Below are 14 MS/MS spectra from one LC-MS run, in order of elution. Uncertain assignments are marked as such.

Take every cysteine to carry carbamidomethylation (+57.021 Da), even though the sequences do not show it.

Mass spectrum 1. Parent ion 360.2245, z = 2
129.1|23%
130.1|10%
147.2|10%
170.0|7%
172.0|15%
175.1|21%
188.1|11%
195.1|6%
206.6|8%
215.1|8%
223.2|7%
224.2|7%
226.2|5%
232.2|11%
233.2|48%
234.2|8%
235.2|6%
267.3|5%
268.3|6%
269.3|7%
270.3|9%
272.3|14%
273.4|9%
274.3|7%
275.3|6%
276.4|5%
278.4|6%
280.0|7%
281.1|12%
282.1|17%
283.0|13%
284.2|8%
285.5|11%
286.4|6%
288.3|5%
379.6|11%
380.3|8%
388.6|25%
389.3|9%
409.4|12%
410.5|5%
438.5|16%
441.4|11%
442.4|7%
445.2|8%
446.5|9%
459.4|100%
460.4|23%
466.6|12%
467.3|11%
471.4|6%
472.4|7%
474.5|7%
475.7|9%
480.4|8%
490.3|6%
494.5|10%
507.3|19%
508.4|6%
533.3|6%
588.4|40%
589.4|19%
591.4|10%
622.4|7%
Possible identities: unidentified

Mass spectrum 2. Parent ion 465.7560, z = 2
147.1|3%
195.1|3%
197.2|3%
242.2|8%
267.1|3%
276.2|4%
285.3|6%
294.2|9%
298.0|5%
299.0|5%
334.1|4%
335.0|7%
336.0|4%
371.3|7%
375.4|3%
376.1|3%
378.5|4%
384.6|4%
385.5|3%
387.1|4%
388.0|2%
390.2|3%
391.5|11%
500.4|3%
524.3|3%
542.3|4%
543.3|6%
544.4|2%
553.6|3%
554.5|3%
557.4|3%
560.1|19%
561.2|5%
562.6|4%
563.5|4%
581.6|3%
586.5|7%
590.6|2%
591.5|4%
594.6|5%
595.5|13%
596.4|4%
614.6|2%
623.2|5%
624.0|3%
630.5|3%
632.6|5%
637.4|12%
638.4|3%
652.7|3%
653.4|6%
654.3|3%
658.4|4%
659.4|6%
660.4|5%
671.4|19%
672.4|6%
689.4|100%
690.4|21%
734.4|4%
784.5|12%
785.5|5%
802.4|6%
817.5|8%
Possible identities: {"LKEEHFK": "90%"}
Explained peaks: y5 689.4, y5 13C 690.4, y5-H2O 671.4, y4 560.1, b5 637.4, b6 784.5, y2 294.2, b2 242.2, y6 817.5, b3 371.3, y4-NH3 543.3, y4 13C 561.2, b6 13C 785.5, y2-H2O 276.2, y4-H2O 542.3, b5 13C 638.4, y1 147.1, b4 500.4, y4-NH3 13C 544.4

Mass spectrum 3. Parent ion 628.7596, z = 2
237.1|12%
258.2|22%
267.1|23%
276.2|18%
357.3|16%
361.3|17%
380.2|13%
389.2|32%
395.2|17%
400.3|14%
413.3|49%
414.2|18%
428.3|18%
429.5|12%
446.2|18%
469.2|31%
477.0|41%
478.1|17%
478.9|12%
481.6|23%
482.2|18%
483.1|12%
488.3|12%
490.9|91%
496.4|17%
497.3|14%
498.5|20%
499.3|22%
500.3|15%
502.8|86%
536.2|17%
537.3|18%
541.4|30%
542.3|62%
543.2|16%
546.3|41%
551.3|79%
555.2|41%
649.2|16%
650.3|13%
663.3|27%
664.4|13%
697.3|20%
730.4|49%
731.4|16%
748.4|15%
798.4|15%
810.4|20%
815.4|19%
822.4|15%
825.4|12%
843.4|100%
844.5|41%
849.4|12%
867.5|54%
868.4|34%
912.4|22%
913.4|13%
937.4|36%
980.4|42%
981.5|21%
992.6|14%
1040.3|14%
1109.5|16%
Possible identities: none found

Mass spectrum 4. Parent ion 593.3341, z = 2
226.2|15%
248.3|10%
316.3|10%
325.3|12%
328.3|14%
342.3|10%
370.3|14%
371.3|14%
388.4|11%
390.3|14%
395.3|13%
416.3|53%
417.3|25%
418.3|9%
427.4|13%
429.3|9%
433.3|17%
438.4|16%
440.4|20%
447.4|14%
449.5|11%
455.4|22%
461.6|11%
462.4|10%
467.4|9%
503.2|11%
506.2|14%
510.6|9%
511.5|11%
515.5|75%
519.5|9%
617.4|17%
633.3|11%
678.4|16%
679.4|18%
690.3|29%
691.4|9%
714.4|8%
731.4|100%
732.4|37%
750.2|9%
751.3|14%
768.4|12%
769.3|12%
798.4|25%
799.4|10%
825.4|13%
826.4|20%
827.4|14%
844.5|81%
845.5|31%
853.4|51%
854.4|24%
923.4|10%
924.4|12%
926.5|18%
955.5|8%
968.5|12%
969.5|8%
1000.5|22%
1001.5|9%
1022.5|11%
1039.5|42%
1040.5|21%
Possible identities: unassigned

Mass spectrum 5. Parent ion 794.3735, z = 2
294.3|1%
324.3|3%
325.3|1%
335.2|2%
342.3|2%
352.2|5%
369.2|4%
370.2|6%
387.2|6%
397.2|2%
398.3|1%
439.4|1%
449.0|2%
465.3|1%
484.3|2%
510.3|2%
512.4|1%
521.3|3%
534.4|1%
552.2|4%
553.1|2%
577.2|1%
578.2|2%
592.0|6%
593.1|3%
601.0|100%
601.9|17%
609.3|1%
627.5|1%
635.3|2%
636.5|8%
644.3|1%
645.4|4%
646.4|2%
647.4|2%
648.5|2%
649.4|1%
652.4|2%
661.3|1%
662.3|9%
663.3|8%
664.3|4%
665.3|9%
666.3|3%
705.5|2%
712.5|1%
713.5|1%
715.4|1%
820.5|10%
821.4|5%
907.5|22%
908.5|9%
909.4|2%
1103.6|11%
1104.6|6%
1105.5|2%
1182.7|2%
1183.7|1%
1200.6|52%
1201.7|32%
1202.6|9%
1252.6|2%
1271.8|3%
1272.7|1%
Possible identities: none found

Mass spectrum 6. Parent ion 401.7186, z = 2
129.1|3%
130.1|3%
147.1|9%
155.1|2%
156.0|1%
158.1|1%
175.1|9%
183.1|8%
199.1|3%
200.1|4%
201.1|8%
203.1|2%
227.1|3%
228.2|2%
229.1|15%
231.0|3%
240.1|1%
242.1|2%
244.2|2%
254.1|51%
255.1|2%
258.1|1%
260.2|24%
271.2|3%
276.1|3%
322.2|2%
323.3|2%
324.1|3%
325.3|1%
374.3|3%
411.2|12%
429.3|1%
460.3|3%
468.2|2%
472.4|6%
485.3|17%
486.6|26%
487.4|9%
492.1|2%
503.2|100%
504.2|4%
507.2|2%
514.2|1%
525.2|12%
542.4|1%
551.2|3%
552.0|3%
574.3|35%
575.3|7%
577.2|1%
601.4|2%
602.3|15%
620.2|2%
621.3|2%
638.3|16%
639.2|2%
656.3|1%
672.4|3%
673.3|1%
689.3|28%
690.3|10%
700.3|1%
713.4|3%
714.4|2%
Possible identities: {"EAVENLK": "98%"}
Explained peaks: y4 503.2, y2 260.2, y4-H2O 485.3, b6-H2O 638.3, y5 602.3, b4-H2O 411.2, b5-H2O 525.2, y1 147.1, b2 201.1, b2-H2O 183.1, y4 13C 504.2, y1-H2O 129.1, y3 374.3, y2-H2O 242.1

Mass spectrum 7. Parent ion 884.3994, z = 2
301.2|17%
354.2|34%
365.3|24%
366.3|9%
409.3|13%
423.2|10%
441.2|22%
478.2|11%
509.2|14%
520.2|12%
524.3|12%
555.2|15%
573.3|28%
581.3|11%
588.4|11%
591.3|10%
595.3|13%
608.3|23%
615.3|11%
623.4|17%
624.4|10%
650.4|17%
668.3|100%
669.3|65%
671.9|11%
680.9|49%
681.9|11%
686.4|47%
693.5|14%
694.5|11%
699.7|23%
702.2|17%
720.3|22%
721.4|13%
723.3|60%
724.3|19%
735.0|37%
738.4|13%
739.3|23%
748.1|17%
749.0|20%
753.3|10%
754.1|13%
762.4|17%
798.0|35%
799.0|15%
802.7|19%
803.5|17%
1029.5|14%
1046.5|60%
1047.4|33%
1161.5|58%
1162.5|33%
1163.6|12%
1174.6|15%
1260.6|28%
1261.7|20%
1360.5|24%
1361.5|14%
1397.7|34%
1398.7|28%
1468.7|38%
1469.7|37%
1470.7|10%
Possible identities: not identified

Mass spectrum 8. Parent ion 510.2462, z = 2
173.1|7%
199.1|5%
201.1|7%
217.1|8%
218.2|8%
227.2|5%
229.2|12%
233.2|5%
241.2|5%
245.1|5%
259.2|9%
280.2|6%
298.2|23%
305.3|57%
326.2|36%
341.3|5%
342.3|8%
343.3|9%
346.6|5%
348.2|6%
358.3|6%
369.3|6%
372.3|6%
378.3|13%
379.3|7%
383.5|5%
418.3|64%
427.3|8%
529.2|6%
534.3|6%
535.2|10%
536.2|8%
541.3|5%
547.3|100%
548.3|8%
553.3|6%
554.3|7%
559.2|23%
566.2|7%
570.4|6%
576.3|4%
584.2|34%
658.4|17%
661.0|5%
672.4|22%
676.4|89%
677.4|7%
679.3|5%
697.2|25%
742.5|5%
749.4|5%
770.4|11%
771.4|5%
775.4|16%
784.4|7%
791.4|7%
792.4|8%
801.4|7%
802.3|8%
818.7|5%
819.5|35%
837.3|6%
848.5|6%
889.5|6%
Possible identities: {"EDVEELSAK": "95%"}
Explained peaks: y5 547.3, y6 676.4, y4 418.3, y3 305.3, b3-H2O 326.2, b5-H2O 584.2, y6-H2O 658.4, y7 775.4, a2 217.1, y2 218.2, y5 13C 548.3, b7 802.3, b7-H2O 784.4, y6 13C 677.4, b2-H2O 227.2, b2 245.1

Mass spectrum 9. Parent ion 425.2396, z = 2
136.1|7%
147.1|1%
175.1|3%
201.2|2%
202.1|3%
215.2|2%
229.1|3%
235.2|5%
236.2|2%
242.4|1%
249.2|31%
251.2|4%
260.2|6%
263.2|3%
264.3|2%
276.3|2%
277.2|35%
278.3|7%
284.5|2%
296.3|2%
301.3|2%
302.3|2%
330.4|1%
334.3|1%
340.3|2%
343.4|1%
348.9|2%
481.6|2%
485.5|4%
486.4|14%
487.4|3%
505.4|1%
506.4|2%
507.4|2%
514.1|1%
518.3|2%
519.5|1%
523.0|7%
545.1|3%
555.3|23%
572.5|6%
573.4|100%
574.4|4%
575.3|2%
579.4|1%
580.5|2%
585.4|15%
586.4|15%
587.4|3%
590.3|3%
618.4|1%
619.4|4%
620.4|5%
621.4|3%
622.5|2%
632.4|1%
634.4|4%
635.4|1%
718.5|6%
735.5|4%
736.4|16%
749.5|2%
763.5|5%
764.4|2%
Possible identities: {"IYSPELK": "75%"}
Explained peaks: y5 573.4, b2 277.2, a2 249.2, y5-H2O 555.3, y6 736.4, y4 486.4, imm(Y) 136.1, y6-H2O 718.5, y2 260.2, y5 13C 574.4, y4 13C 487.4, b5 590.3

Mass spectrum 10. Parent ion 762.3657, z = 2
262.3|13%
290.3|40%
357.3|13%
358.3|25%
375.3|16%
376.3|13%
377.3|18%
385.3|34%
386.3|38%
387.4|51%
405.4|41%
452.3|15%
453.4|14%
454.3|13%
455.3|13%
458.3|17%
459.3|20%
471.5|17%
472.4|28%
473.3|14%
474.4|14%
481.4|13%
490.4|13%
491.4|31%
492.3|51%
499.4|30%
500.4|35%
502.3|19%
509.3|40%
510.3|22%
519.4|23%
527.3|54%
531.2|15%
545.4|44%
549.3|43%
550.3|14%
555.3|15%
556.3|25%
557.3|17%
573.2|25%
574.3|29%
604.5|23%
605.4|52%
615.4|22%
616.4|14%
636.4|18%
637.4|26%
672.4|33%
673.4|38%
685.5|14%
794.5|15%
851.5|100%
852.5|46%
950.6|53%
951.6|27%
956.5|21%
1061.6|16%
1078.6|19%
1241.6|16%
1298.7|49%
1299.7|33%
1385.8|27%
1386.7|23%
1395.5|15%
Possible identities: no confident match

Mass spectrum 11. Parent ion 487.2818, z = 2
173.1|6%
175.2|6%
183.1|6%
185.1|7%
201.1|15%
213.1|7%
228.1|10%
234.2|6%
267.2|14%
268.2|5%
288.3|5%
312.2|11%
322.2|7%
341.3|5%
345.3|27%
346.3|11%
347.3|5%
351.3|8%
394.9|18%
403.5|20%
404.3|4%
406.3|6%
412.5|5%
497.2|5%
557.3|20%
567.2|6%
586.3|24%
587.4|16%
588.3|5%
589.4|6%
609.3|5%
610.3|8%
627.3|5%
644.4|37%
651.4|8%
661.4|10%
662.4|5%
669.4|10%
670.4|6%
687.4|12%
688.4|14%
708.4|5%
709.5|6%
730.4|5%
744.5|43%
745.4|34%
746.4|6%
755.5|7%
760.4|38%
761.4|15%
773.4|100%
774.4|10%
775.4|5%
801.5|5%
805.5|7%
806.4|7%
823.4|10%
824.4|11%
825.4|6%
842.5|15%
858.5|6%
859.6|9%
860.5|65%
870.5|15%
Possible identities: {"ISESPLLSK": "95%"}
Explained peaks: y7 773.4, y8 860.5, y6 644.4, y5 557.3, b2 201.1, y8-H2O 842.5, b3-H2O 312.2, y7 13C 774.4, y7-H2O 755.5, a2 173.1, b2-H2O 183.1, y2 234.2, b6 627.3, y3 347.3, b6-H2O 609.3

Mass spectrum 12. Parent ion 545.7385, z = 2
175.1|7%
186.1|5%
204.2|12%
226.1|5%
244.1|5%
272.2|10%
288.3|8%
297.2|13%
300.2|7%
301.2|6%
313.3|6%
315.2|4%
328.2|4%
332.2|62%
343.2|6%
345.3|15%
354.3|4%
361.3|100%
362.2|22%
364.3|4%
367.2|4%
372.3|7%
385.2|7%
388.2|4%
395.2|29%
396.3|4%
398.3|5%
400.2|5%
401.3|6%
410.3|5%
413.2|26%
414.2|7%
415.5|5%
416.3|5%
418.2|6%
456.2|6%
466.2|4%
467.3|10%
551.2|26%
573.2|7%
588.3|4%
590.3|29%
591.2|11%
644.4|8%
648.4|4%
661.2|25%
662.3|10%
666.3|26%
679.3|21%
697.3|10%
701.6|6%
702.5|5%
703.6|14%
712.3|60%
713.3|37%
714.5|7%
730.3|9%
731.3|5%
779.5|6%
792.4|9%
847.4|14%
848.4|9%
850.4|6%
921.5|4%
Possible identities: {"QDWANDWR": "90%"}
Explained peaks: y2 361.3, b6-H2O 712.3, y4 590.3, b3-NH3 413.2, y5 661.2, y2 13C 362.2, y6 847.4, y4 13C 591.2, y5 13C 662.3, b6 730.3, y6 13C 848.4, y4-NH3 573.2, b3-NH3 13C 414.2, y1 175.1, y2-H2O 343.2, b2 244.1, b2-H2O 226.1, b6 13C 731.3

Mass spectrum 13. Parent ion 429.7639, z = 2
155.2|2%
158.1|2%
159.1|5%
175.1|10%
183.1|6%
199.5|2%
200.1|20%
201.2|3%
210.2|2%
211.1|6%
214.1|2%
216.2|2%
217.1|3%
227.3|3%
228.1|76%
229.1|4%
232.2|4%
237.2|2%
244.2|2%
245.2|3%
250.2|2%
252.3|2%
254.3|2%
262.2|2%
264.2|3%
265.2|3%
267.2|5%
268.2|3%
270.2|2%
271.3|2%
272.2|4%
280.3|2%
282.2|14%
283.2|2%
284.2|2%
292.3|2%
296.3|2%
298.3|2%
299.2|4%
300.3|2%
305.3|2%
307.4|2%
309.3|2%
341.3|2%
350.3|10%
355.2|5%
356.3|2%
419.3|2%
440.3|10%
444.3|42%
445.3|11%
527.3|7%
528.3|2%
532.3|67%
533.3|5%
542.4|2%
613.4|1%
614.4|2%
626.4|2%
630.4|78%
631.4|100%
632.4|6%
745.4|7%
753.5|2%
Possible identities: {"LNVIPFR": "90%"}
Explained peaks: y5 631.4, b2 228.1, y4 532.3, a2 200.1, b4 440.3, y1 175.1, y6 745.4, b2-NH3 211.1, y5 13C 632.4, y4 13C 533.3, a3 299.2, y1-NH3 158.1

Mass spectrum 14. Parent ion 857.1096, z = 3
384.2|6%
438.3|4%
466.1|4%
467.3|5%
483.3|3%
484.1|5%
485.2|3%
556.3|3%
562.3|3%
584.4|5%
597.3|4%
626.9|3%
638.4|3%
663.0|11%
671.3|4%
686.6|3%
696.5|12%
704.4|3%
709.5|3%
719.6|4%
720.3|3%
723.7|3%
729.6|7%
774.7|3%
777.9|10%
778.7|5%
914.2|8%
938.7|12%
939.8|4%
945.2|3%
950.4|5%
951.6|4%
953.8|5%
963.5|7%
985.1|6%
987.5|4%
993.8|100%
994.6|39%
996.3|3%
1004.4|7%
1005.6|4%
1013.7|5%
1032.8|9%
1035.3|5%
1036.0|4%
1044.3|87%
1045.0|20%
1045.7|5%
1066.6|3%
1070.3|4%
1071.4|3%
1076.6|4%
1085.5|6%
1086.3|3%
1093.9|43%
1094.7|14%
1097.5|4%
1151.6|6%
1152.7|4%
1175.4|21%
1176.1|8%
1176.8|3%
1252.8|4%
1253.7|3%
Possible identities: {"GYYVTPSIHLVNKFDPNSVYQK": "90%"}
Explained peaks: y17++ 993.8, y18++ 1044.3, y19++ 1093.9, y20++ 1175.4, y18+++ 696.5, y17+++ 663.0, y20-H2O+++ 777.9, b3 384.2, b5 584.4, y8 950.4, y9 1097.5, y3 438.3, b4 483.3, y16++ 945.2, b19++ 1066.6

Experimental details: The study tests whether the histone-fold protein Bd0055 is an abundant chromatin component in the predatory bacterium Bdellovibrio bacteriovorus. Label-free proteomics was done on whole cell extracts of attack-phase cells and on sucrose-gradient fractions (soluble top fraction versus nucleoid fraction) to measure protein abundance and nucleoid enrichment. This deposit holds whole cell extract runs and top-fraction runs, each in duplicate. Whole cell extracts or sucrose-gradient fractions digested with LysC/trypsin (iST PreOmics kit); nano-LC C18 with DMSO/formic acid gradients; data-dependent positive mode on Q Exactive (HCD) or LTQ Orbitrap Velos (CID); MaxQuant label-free quantification. Experimental condition: organism: Bdellovibrio bacteriovorus; material: cells; extract: sucrose gradient top fraction (soluble cytosolic proteins); method: LTQ Orbitrap Velos, CID, 120 min stepped gradient. Proteolytic enzyme: trypsin. Note that fragmentation was by CID. Fragment m/z values are accurate only to about 0.5.